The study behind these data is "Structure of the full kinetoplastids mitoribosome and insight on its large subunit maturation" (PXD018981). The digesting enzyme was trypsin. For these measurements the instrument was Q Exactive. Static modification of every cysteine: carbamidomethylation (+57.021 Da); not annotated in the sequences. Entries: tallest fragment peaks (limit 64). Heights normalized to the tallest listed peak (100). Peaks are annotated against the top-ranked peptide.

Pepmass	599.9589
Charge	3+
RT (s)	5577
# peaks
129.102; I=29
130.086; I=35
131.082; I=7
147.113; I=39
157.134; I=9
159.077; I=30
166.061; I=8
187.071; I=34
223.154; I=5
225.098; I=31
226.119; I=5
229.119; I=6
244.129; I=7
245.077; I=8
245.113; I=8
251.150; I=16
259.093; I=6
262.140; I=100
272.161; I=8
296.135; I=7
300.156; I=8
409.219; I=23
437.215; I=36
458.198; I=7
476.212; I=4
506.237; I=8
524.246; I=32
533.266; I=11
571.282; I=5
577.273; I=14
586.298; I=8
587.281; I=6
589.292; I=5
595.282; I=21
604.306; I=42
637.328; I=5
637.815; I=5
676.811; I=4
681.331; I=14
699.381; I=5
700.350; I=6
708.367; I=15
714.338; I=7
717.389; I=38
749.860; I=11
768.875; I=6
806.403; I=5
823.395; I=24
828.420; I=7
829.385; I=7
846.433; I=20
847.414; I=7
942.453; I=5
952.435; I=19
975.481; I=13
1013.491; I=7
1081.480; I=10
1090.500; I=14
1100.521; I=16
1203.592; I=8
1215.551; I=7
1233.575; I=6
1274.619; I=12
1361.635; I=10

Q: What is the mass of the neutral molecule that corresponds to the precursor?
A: (m/z − 1.00728) × 3 = 1796.855 Da.

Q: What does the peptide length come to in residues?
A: It contains 16 residues.

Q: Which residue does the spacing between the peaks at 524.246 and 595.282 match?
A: A gap of 71.036 fits alanine (A), residue mass 71.037.

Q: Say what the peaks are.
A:
147.11,y1
262.14,y2
533.27,y4
604.31,y5
717.39,y6
846.43,y7
975.48,y8
1090.50,y9
1203.59,y10
1274.62,y11
637.82,y11^2
681.33,y12^2
749.86,y13^2
806.40,y14^2
187.07,b2
300.16,b3
437.22,b4
524.25,b5
595.28,b6
708.37,b7
823.40,b8
952.44,b9
1081.48,b10
768.88,b14^2
129.10,y1-H2O
130.09,y1-NH3
244.13,y2-H2O
245.11,y2-NH3
586.30,y5-H2O
587.28,y5-NH3
699.38,y6-H2O
828.42,y7-H2O
506.24,b5-H2O
577.27,b6-H2O
159.08,a2
272.16,a3
409.22,a4
223.15,IH-CO internal
225.10,HS internal
229.12,LD internal
245.08,DE internal
251.15,IH internal
259.09,EE internal
296.14,HSA internal
458.20,ARDD internal

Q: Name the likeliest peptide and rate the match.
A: DAIHSALDEELARDDK
Probability: 0.99

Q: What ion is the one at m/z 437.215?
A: The ion observed at m/z 437.215 is b4. It represents the first 4 residues (DAIH), charge 1+.

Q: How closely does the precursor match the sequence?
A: Computed m/z 599.9586, giving +0.4 ppm error.

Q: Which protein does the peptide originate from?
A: Pyruvate dehydrogenase E1 component subunit beta (LtaPh_2518000, A0A640KP99, Leishmania tarentolae), residues 29 to 44.